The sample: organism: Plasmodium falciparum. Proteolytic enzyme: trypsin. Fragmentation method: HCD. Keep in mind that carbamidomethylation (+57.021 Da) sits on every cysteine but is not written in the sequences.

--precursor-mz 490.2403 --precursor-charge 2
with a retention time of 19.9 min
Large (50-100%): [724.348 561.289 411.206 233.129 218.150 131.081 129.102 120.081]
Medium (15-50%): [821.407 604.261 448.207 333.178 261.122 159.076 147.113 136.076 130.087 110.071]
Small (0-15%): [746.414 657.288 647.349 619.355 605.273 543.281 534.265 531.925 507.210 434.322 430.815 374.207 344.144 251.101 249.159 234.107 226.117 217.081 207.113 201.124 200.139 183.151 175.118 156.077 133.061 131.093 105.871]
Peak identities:
| m/z | ion |
|---|---|
| 147.113 | y1 |
| 218.150 | y2 |
| 333.178 | y3 |
| 448.207 | y4 |
| 561.289 | y5 |
| 724.348 | y6 |
| 821.407 | y7 |
| 411.206 | y7++ |
| 159.076 | b2 |
| 129.102 | y1-H2O |
| 130.087 | y1-NH3 |
| 200.139 | y2-H2O |
| 201.124 | y2-NH3 |
| 543.281 | y5-H2O |
| 131.081 | a2 |
| 233.129 | internal PY-CO |
| 261.122 | internal PY |
| 344.144 | internal IDD |
| 374.207 | internal PYI |
| 507.210 | internal YIDD |
| 604.261 | internal PYIDD |
| 136.076 | immonium Y |
Candidate peptides:
1. SAPYIDDAK | very high
Modifications: none
Matched intensity: 78%
Cleavages seen: 7 of 8
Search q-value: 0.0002
Order not fixed by the main ion series: S1-A2